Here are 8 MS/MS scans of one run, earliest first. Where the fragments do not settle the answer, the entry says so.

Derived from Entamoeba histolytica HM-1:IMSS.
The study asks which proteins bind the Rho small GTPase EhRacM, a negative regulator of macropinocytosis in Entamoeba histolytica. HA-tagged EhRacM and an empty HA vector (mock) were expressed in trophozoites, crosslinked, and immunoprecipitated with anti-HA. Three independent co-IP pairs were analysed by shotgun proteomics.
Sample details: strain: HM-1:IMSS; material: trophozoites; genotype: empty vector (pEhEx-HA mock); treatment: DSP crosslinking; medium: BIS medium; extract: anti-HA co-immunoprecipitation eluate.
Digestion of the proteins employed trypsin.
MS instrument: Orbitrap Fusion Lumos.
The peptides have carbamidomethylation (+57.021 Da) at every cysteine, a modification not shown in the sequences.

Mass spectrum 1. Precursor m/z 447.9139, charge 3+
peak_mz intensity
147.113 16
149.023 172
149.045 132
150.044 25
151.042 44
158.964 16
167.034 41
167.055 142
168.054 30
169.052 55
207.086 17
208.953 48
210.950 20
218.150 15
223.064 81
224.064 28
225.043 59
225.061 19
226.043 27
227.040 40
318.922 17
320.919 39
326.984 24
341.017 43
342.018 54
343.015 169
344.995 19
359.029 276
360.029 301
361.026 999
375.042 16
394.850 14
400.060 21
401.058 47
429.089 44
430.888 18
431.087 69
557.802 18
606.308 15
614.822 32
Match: INANQQKNVNAK, probability 0.90
Modifications: none
Chemical formula: C55H96N20O19
Bond coverage: 4 of 11
Neutral mass: 1340.720 Da
Assignments: y11²⁺ at 614.822 | y10²⁺ at 557.802 | y1 at 147.113 | y11-NH3²⁺ at 606.308 | y2 at 218.150

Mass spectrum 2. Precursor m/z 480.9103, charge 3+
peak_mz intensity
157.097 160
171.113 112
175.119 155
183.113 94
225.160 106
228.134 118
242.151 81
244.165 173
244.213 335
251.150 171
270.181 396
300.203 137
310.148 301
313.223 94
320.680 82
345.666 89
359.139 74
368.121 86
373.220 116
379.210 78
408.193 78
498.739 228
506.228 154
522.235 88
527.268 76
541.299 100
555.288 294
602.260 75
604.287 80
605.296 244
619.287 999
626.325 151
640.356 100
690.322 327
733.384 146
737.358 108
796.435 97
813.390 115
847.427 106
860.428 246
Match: LHQTQEVVDM[Oxidation]PK, probability 0.90
Modifications: oxidation on M10
Chemical formula: C61H101N17O21S
Bond coverage: 6 of 11
Species: Entamoeba histolytica
Neutral mass: 1439.709 Da
Assignments: y5 at 605.296 | y2 at 244.165 | b2 at 251.150 | y4 at 506.228 | b6 at 737.358 | y5-CH4SO at 541.299 | b3 at 379.210
Likely also present: VGLAPNM[Oxidation]NK (2+, m/z 480.25): b2 at 157.097 | b3 at 270.181 | y3 at 408.193 | y4 at 522.235 | y5 at 619.287 | y6 at 690.322 | b8 at 813.390 | y8 at 860.428

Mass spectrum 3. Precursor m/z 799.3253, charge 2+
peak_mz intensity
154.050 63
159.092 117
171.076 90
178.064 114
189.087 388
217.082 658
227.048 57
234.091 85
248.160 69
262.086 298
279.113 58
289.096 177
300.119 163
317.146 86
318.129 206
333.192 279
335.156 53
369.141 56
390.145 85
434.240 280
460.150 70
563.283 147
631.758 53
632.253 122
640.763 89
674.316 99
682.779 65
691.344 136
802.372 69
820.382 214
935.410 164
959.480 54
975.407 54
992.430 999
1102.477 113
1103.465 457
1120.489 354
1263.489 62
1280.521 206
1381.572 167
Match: SETCQGDEQETWK, probability 0.99
Modifications: only the fixed ones
Chemical formula: C64H96N18O28S
Bond coverage: 10 of 12
Species: Entamoeba histolytica
Neutral mass: 1596.636 Da
Assignments: y8 at 992.430 | b2 at 217.082 | y9-NH3 at 1103.465 | a2 at 189.087 | y9 at 1120.489 | int(TC) at 262.086 | y3 at 434.240 | y2 at 333.192 | y6 at 820.382 | y10 at 1280.521 | b3 at 318.129 | int(CQ) at 289.096 | y11 at 1381.572 | y7 at 935.410 | b3-H2O at 300.119 | y4 at 563.283 | y5 at 691.344 | y10-NH3²⁺ at 632.253 | Imm-W at 159.092 | y9-H2O at 1102.477 | y5-NH3 at 674.316 | y10²⁺ at 640.763 | int(TC-CO) at 234.091 | int(TCQ) at 390.145 | b4-H2O at 460.150 | y6-H2O at 802.372 | y11-NH3²⁺ at 682.779 | y10-NH3 at 1263.489 | y8-NH3 at 975.407 | y10-H2O²⁺ at 631.758

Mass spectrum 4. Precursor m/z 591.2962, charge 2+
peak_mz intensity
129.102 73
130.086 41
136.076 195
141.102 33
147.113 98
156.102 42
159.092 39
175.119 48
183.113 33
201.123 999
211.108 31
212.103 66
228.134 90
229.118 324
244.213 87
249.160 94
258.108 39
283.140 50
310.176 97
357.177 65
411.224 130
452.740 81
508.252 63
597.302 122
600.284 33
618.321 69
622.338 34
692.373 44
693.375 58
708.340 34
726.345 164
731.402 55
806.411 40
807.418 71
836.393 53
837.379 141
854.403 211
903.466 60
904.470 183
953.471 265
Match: DIVQEWTYK, probability 0.99
Modifications: none
Chemical formula: C55H80N12O17
Bond coverage: 7 of 8
Species: Entamoeba histolytica
Neutral mass: 1180.578 Da
Assignments: a2 at 201.123 | b2 at 229.118 | y7 at 953.471 | y6 at 854.403 | Imm-Y at 136.076 | y5 at 726.345 | y6-NH3 at 837.379 | y3 at 411.224 | y4 at 597.302 | y1 at 147.113 | y2 at 310.176 | int(VQ) at 228.134 | y1-H2O at 129.102 | int(VQE) at 357.177 | y6-H2O at 836.393 | y1-NH3 at 130.086 | Imm-W at 159.092 | int(QE) at 258.108 | y5-H2O at 708.340 | b2-H2O at 211.108

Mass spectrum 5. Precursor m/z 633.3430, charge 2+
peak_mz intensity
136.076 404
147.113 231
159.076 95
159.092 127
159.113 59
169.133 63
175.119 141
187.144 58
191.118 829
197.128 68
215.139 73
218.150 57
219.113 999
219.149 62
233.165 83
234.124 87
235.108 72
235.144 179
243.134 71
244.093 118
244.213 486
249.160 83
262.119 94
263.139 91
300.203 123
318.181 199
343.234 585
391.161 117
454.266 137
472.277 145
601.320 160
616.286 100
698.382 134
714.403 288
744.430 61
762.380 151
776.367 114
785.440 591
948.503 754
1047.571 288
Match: AFVYALEEPVK, probability 0.99
Modifications: none
Chemical formula: C61H92N12O17
Bond coverage: 8 of 10
Species: Entamoeba histolytica
Neutral mass: 1264.671 Da
Assignments: b2 at 219.113 | a2 at 191.118 | y8 at 948.503 | y7 at 785.440 | y3 at 343.234 | Imm-Y at 136.076 | y6 at 714.403 | y9 at 1047.571 | y1 at 147.113 | b3 at 318.181 | int(VY-CO) at 235.144 | y5 at 601.320 | y4 at 472.277 | y4-H2O at 454.266 | int(VY) at 263.139 | int(LE-CO) at 215.139 | int(YA) at 235.108 | int(LE) at 243.134 | int(PV) at 197.128 | int(PV-CO) at 169.133

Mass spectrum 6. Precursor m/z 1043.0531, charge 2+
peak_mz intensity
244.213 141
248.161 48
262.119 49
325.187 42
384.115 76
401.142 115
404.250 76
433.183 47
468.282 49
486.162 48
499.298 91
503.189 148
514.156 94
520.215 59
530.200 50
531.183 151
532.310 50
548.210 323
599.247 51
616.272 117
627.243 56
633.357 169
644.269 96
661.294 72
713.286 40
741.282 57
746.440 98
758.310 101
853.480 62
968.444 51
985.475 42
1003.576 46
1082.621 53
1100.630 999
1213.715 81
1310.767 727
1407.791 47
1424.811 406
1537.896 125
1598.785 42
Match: DGNNFINPLPGTVITQGVTK, probability 0.99
Modifications: none
Chemical formula: C92H149N25O30
Bond coverage: 12 of 19
Species: Entamoeba histolytica
Neutral mass: 2084.092 Da
Assignments: y11 at 1100.630 | y13 at 1310.767 | y14 at 1424.811 | b5 at 548.210 | y6 at 633.357 | b5-NH3 at 531.183 | y15 at 1537.896 | b4 at 401.142 | b7-NH3 at 758.310 | y7 at 746.440 | b6-NH3 at 644.269 | y12 at 1213.715 | y4 at 404.250 | b4-NH3 at 384.115 | b6 at 661.294 | a5 at 520.215 | y11-H2O at 1082.621 | b9-NH3 at 968.444 | b5-H2O at 530.200 | y5 at 532.310 | int(PGTVI) at 468.282 | int(NF) at 262.119 | y2 at 248.161 | y14-NH3 at 1407.791 | int(GNNF) at 433.183 | y10 at 1003.576 | int(INP) at 325.187 | b9 at 985.475

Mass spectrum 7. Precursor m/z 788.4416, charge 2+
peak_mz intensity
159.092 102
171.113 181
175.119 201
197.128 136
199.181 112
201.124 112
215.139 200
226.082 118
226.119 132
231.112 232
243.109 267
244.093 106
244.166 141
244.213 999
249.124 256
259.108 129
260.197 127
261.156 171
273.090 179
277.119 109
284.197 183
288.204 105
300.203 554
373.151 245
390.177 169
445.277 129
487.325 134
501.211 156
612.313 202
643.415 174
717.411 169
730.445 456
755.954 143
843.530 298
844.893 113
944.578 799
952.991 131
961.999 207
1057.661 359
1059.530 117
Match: EFNQLTISGVNLIK, probability 0.99
Modifications: none
Chemical formula: C71H118N18O22
Bond coverage: 8 of 13
Species: Entamoeba histolytica
Neutral mass: 1574.869 Da
Assignments: y9 at 944.578 | y7 at 730.445 | y10 at 1057.661 | y8 at 843.530 | a2 at 249.124 | b3-H2O at 373.151 | y6 at 643.415 | int(FNQ) at 390.177 | b4-H2O at 501.211 | y4 at 487.325 | b2-H2O at 259.108 | y2 at 260.197 | b2 at 277.119

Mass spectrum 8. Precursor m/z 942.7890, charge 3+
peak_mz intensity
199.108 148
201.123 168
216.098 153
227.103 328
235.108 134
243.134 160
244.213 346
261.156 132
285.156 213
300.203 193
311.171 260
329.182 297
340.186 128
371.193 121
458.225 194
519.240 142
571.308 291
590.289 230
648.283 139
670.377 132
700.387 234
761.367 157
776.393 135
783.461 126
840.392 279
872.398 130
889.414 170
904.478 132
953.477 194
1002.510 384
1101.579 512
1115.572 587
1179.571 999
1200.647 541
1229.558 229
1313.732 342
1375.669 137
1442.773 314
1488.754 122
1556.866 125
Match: DKSGNLDEQEIYAALPELGFDLNM[Oxidation]K, probability 0.60; alternatively something else, probability 0.40
Neutral mass: 2825.345 Da
Assignments: y10 at 1179.571 | y10-CH4SO at 1115.572 | b2-NH3 at 227.103 | y7 at 840.392 | y10²⁺ at 590.289 | b11 at 1229.558 | int(GNL) at 285.156 | y8 at 953.477 | y7-CH4SO at 776.393 | int(LPE) at 340.186 | int(QEI) at 371.193